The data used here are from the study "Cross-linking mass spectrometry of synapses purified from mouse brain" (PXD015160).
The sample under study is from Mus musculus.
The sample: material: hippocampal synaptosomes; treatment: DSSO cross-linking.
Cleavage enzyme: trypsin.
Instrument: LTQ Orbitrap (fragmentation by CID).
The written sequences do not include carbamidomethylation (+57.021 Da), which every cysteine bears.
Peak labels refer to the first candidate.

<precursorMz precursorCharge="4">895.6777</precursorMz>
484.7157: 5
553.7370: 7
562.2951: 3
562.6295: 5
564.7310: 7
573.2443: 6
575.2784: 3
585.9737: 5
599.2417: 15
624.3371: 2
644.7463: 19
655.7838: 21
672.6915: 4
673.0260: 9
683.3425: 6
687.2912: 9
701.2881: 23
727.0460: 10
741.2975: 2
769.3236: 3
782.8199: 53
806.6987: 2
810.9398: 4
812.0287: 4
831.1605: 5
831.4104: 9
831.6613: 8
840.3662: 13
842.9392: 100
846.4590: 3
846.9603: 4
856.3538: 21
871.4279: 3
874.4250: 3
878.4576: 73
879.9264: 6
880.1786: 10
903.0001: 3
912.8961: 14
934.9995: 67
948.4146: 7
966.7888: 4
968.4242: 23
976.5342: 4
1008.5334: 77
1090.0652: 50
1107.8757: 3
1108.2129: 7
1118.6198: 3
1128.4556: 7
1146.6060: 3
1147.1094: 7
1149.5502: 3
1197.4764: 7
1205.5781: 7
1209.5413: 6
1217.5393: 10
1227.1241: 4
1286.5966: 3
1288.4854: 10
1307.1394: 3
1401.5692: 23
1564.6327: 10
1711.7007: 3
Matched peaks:
484.7157  b8++
562.2951  y15+++
562.6295  y15+++ M+1
564.7310  b9++
585.9737  y16+++
644.7463  b10++
672.6915  y18+++
673.0260  y18+++ M+1
683.3425  y5+
701.2881  b11++
727.0460  y19+++
741.2975  b6+
782.8199  b12++
810.9398  y15-CH4SO++
831.1605  y28++++
831.4104  y28++++ M+1
831.6613  y28++++ M+2
840.3662  b7+
842.9392  y15++
846.4590  y16-CH4SO++
846.9603  y16-CH4SO++ M+1
856.3538  b13++
871.4279  y22+++
878.4576  y16++
903.0001  y17-CH4SO++
912.8961  b14++
934.9995  y17++
948.4146  b15++
968.4242  b8+
976.5342  y18-CH4SO++
1008.5334  y18++
1090.0652  y19++
1107.8757  y28+++
1108.2129  y28+++ M+1
1128.4556  b9+
1146.6060  y20++
1147.1094  y20++ M+1
1286.5966  b22++
1288.4854  b10+
1401.5692  b11+
1564.6327  b12+
1711.7007  b13+
Sequence: [-17.0265]-QM[+15.9949]PDNRVQCCLYFIAPSGHGLKPLDIEFM[+15.9949]K
Certainty: good
Alternatives: -
Molecular formula: C158H243N41O46S4
Precursor mass error: -0.1 ppm
Intensity explained: 84%
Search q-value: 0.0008
From protein: Septin-7 (Septin7, O55131)
Position in protein: 151-180
Taxon: Mus musculus
Order not fixed by the main ion series: Q1-M2, P3-R6, P16-K22, P23-D25, I26-K30